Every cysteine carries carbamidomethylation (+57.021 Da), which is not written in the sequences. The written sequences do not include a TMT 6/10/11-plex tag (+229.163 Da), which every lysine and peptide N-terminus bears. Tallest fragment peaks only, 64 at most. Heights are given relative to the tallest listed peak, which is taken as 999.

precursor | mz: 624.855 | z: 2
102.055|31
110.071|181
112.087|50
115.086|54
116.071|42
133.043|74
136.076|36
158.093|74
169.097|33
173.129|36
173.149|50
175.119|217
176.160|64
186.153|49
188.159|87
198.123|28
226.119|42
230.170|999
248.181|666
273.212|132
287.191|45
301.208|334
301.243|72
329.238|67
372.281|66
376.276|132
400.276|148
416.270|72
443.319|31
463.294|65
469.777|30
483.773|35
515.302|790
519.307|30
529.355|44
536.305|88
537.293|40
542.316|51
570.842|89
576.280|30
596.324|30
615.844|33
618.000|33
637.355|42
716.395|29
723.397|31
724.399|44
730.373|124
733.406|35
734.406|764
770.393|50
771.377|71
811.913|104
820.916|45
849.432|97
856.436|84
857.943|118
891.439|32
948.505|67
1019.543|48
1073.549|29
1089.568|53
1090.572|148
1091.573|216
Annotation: 376.276 = y1 +K, 536.305 = y2 +C, 637.355 = y3 +T, 734.406 = y4 +P, 849.432 = y5 +D, 948.505 = y6 +V, 301.208 = b1 +A, 400.276 = b2 +V, 515.302 = b3 +D, 716.395 = y4-H2O, 273.212 = a1, 372.281 = a2, 615.844 = precursor-H2O++, 133.043 = C(cam) immonium, 230.170 = tag ion
Suggested sequence: AVDPTCK
Probability correct: 0.99
Chemical formula: C48[13C]8H95N11[15N]2O16S
Calculated mass: 1247.6950 Da
Share of listed intensity explained: 50%
Protein match: Ig-like domain-containing protein (A0A3Q1M3L6)
Residues: 122-128
Protein's organism: Bos taurus

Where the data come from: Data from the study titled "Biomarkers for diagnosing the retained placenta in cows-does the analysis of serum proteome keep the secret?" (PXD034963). The biological material was derived from Bos taurus. Peptides were produced with trypsin as the protease. The spectra were recorded on Q Exactive.